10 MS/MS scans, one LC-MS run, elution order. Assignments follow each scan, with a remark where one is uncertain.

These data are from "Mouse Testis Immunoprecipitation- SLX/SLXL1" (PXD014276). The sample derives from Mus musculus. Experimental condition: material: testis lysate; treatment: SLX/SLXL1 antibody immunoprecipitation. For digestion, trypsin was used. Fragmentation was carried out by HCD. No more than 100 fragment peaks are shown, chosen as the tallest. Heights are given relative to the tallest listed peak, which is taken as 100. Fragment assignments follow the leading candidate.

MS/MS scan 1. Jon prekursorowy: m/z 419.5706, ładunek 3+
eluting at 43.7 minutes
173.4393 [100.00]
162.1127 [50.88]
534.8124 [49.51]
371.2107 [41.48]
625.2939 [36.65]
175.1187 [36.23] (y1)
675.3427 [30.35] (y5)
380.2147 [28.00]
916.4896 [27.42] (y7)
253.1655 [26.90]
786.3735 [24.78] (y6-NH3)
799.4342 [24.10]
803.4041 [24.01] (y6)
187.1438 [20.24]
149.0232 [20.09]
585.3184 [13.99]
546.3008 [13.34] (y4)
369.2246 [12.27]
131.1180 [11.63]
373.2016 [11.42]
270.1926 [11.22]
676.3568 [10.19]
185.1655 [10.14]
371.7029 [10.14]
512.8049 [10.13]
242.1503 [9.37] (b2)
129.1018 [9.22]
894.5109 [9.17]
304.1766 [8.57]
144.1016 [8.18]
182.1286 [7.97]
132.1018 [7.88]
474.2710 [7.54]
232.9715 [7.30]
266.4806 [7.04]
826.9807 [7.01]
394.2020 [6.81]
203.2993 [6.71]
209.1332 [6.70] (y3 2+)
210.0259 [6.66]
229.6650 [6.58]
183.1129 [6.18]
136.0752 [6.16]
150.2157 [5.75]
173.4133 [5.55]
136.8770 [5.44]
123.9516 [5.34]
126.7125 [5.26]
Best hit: IQVLQEENKR - almost certain
Precursor error: +1.2 ppm
Matched intensity: 21%
Source protein: Coiled-coil domain-containing protein 157 (Ccdc157, Q5SPX1)
Observed mass: 1255.690 Da

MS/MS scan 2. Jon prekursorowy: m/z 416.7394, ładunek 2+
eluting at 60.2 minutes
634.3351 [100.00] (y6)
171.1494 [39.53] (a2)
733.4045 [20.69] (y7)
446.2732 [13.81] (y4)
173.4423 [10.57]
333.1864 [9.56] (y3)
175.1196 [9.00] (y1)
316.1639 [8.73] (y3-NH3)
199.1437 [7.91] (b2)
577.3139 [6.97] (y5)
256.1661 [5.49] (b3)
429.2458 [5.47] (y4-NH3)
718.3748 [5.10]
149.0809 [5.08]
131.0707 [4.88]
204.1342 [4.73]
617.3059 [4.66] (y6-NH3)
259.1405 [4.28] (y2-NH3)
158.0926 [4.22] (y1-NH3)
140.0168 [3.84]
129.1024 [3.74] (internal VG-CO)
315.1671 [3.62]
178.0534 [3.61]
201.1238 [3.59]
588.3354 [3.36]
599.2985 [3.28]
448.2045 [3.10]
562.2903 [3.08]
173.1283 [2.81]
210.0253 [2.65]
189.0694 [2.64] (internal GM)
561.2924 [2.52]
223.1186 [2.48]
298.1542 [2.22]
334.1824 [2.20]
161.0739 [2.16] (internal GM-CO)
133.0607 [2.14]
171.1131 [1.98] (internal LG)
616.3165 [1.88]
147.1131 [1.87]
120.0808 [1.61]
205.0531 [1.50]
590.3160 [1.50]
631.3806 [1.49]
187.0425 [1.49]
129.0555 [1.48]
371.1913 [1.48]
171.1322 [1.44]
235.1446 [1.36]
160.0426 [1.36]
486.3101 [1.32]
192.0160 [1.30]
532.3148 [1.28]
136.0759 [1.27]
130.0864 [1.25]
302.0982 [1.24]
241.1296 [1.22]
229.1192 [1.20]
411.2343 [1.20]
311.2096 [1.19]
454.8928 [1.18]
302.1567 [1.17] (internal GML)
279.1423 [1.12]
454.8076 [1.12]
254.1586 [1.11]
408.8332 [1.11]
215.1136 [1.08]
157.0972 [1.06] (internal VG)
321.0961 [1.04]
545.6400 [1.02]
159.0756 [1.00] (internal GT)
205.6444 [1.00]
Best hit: VVGMLGTR - almost certain
Precursor error: +0.7 ppm
Matched intensity: 69%
Source protein: Tudor domain-containing protein 1 (Tdrd1, Q99MV1)
Observed mass: 831.464 Da

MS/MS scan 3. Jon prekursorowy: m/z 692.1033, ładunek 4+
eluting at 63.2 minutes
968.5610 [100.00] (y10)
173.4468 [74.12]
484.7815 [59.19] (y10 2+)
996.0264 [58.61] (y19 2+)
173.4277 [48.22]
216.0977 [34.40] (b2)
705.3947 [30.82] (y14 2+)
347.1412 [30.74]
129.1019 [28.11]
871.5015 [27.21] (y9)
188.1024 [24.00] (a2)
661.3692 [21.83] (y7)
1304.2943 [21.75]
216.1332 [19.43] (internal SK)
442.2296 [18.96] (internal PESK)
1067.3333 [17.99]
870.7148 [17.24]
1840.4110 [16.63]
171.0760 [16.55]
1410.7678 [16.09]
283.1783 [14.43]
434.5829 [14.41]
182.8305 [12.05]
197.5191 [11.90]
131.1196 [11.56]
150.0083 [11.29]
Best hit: NTAGDTSKPPQC(cam)VPESKPPLAASGSLR - about even
Observed mass: 2764.384 Da

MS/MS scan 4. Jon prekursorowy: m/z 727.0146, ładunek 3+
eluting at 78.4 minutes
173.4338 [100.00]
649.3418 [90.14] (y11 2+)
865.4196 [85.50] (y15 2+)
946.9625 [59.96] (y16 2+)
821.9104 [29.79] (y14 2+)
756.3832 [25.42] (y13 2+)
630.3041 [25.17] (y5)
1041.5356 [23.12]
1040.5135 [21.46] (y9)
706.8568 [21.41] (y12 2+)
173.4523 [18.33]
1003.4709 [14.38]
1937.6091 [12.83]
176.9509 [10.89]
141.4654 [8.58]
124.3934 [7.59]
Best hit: ASQYSMVDTRPALEPTC(cam)PR - highly likely
Precursor error: +1.0 ppm
Matched intensity: 65%
Source protein: Gene model 57858 (Gm57858, E9PVZ3)
Observed mass: 2178.022 Da

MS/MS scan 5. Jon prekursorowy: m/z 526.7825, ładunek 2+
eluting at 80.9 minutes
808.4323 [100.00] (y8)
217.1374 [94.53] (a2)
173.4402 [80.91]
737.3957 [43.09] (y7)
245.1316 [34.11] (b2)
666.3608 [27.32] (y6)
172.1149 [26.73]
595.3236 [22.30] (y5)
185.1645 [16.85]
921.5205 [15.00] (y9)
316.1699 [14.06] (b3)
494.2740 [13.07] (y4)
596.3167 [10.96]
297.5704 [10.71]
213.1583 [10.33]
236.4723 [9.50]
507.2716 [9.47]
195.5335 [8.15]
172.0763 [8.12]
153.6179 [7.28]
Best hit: MLAAATAFTR - almost certain
Precursor error: +1.9 ppm
Matched intensity: 65%
Source protein: Centriolar and ciliogenesis-associated protein HYLS1 (Hyls1, Q9CXX0)
Observed mass: 1051.550 Da

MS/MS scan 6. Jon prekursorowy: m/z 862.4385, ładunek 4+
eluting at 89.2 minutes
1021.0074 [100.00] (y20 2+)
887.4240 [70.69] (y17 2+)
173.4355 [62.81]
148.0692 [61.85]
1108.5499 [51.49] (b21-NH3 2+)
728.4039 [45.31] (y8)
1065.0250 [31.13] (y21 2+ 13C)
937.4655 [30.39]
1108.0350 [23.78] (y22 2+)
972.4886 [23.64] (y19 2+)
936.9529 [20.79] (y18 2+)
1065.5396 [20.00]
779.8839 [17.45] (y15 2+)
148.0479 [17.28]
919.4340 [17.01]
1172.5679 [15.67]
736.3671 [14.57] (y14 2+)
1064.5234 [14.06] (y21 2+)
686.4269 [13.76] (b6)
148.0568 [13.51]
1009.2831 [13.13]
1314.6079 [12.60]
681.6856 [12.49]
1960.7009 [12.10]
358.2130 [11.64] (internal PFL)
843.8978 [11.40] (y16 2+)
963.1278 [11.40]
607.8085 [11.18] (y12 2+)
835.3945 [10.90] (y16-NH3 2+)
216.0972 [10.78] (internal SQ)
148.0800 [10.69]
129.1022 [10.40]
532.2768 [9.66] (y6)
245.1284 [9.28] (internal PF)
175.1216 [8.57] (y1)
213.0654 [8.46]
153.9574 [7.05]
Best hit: LSKPFLPFSSQSSPAVSQSQESQRDPVAAGTGR - highly likely
Precursor error: +0.7 ppm
Matched intensity: 60%
Source protein: C2 domain-containing protein 3 (C2cd3, Q52KB6)
Observed mass: 3445.725 Da

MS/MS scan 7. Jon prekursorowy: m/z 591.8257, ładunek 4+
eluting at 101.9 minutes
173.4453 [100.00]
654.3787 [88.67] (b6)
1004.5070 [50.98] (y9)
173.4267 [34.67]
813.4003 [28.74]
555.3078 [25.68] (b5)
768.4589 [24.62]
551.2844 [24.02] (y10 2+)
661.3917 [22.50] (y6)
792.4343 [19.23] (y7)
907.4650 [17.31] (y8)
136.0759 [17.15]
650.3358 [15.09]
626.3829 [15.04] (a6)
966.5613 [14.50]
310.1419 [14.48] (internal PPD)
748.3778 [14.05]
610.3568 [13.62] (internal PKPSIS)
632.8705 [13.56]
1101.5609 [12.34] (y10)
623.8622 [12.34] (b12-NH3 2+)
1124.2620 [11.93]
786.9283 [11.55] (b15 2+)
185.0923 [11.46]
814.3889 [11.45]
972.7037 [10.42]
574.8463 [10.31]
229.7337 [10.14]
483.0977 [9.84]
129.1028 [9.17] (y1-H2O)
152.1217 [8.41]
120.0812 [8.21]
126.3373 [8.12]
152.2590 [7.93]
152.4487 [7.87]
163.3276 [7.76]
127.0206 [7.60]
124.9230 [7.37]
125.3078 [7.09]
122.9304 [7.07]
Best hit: RPGMLVPKPSISPPDMSNLSIK - highly likely
Precursor error: +1.3 ppm
Matched intensity: 45%
Source protein: Protein maelstrom homolog (Mael, Q8BVN9)
Observed mass: 2363.274 Da

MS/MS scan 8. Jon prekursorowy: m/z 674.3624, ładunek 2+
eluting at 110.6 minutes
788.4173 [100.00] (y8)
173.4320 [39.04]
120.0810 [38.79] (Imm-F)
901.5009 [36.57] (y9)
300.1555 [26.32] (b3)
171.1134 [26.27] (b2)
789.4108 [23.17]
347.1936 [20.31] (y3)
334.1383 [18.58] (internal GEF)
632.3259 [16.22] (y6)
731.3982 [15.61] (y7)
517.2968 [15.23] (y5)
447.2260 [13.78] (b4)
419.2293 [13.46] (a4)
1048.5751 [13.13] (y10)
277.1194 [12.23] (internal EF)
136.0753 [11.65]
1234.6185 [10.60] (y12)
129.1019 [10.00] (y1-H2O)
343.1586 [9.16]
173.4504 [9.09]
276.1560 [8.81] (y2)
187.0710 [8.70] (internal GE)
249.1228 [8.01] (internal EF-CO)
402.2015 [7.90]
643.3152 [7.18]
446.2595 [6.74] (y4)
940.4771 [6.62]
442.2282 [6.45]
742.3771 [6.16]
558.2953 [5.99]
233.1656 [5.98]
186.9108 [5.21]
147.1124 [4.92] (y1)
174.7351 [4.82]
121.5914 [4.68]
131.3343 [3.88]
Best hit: LGEFLGVDAVAEK - almost certain
Precursor error: +1.5 ppm
Matched intensity: 73%
Source protein: Spermatogenesis-associated protein 1 (Spata1, Q9D5R4)
Observed mass: 1346.710 Da

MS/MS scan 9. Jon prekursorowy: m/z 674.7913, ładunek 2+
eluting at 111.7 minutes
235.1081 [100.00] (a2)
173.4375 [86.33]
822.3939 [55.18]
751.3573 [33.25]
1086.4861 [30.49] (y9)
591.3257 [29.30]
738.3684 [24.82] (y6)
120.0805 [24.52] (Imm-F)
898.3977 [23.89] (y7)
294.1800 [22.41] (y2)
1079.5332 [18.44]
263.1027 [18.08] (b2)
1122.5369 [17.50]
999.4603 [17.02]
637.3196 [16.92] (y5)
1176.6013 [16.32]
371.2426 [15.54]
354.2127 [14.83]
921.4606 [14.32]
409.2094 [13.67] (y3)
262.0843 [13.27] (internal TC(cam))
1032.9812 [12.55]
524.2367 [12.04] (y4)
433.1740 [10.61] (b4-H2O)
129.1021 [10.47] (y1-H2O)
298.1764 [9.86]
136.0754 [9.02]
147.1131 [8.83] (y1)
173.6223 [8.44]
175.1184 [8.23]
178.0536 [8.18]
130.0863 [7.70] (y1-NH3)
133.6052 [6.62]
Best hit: DFSTC(cam)TLDDFK - almost certain
Precursor error: +2.0 ppm
Matched intensity: 47%
Source protein: Disintegrin and metalloproteinase domain-containing protein 5 (Adam5, Q3TTE0)
Observed mass: 1347.568 Da

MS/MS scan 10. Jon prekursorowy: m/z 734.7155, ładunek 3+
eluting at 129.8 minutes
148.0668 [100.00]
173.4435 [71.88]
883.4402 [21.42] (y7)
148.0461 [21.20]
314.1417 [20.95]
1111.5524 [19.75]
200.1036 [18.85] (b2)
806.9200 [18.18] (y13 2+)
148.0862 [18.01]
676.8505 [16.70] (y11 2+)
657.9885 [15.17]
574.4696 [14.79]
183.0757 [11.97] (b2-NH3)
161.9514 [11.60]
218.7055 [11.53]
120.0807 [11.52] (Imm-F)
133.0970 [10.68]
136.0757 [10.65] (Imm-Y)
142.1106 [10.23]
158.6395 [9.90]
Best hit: AQNLYLFLENIDHQQSLR - highly likely
Precursor error: +0.8 ppm
Matched intensity: 25%
Source protein: Family with sequence similarity 186, member B (Fam186b, D3Z420)
Observed mass: 2201.125 Da